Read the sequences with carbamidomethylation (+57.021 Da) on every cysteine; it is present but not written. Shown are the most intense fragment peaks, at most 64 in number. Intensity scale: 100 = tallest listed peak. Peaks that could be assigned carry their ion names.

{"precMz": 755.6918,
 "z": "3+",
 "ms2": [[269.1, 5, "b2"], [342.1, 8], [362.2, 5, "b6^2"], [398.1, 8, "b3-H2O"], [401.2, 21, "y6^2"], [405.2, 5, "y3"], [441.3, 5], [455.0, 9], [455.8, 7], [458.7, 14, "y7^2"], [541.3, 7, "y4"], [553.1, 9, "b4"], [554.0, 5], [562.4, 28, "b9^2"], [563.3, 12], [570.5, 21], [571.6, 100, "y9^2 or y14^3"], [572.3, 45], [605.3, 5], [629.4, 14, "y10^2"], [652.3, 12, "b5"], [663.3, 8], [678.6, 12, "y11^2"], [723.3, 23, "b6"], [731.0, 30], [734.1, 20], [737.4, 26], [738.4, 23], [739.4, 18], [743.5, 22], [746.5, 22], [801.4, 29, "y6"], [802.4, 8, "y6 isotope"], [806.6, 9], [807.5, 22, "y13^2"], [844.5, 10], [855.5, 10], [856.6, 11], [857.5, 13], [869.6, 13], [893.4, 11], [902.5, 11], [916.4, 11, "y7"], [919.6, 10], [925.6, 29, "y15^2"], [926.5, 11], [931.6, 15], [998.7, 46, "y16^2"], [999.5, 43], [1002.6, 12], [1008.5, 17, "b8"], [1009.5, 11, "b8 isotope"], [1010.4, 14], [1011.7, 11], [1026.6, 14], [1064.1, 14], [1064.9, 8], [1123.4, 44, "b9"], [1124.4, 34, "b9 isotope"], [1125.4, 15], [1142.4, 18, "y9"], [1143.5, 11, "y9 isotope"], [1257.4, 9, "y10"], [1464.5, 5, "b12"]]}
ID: HMFHVAWVDPEDPYK[Label:13C(6)15N(2)]GYR[Label:13C(6)15N(4)], probability 0.99
Chemical formula: C93[13C]12H143N21[15N]6O27S
Calculated monoisotopic mass: 2264.0592 Da
Explained intensity: 51%
Taxon: Homo sapiens
Order taken from the database: H1-M2, P10-E11, P13-Y14, G16-R18

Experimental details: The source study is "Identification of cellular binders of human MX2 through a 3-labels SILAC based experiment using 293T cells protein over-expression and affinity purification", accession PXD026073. This sample is of Homo sapiens origin. The peptides come from proteins digested with trypsin. Mass spectrometer: LTQ Orbitrap Velos. Fragments were measured at unit resolution, so match them within 0.5 m/z.